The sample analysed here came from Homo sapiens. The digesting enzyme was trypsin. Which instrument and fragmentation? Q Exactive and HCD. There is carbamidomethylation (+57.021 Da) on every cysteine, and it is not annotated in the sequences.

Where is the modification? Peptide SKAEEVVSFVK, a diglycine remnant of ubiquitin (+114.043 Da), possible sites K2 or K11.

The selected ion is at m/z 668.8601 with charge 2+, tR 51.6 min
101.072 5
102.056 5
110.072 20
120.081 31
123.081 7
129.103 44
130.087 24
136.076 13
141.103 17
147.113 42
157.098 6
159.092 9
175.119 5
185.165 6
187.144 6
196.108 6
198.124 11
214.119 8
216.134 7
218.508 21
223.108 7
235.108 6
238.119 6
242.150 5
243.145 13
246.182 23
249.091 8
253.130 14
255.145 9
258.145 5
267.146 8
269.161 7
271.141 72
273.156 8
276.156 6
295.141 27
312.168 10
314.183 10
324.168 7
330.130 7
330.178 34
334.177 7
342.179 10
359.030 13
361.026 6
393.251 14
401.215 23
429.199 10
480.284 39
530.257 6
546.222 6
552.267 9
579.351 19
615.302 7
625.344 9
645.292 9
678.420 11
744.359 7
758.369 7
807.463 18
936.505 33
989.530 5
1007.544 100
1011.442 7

Ion evidence (y1 at 147.113, y4 at 480.284 and y9 at 1007.544) fits K2, not K11. The modification resides on K2; written in full, SK(+114.04)AEEVVSFVK.

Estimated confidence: 99%
Identified fragments:
102.056,Imm-E
120.081,Imm-F
129.103,y1-H2O
130.087,y1-NH3
147.113,y1
235.108,int. SF
246.182,y2
312.168,b2-H2O
314.183,int. K(+114.04)A
330.130,int. AEE
330.178,b2
334.177,int. VSF
393.251,y3
401.215,b3
429.199,int. AEEV
480.284,y4
530.257,b4
579.351,y5
625.344,y10^2
678.420,y6
758.369,b6
807.463,y7
936.505,y8
989.530,y9-H2O
1007.544,y9